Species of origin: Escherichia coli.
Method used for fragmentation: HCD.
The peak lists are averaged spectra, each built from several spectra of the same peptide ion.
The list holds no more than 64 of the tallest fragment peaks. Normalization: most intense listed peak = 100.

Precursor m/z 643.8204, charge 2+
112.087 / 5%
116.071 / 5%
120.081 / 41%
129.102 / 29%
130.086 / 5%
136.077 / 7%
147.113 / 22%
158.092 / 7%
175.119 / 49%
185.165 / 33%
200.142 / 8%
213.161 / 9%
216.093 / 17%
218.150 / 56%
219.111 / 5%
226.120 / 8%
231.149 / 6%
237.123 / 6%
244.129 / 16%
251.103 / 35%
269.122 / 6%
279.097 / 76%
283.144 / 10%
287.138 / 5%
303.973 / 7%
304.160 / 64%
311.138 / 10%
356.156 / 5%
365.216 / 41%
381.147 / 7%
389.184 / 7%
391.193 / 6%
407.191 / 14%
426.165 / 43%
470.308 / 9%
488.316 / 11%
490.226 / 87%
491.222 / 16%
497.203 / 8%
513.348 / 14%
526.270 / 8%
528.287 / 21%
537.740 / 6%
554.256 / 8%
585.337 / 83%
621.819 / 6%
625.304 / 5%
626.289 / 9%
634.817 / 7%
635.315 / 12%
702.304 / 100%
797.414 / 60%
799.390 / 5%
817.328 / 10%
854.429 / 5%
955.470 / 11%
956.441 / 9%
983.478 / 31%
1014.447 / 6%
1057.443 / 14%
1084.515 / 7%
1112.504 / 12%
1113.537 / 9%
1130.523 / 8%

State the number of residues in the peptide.
11 residues in total.

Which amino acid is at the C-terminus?
Arginine [R].

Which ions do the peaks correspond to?
- 175.119: y1
- 304.160: y2
- 490.226: y4
- 702.304: y6
- 817.328: y7
- 537.740: y9++
- 213.161: b2
- 470.308: b4
- 585.337: b5
- 797.414: b7
- 854.429: b8
- 983.478: b9
- 1112.504: b10
- 158.092: y1-NH3
- 287.138: y2-NH3
- 1057.443: y9-NH3
- 185.165: a2
- 955.470: a9
- 1084.515: a10
- 634.817: precursor-H2O++
- 635.315: precursor-NH3++
- 112.087: imm(R-NH3)
- 491.222: y4 isotope

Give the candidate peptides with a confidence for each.
VLTRDPDGEER [99%]

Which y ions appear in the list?
y1, y2, y4, y6, y7 and y9.

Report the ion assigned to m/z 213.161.
At m/z 213.161: b2, corresponding to the first 2 residues (VL), charge 1+.

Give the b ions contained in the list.
b2, b4, b5, b7, b8, b9 and b10.

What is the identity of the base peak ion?
Assignment for m/z 702.304: y6, i.e. the last 6 residues (PDGEER), charge 1+.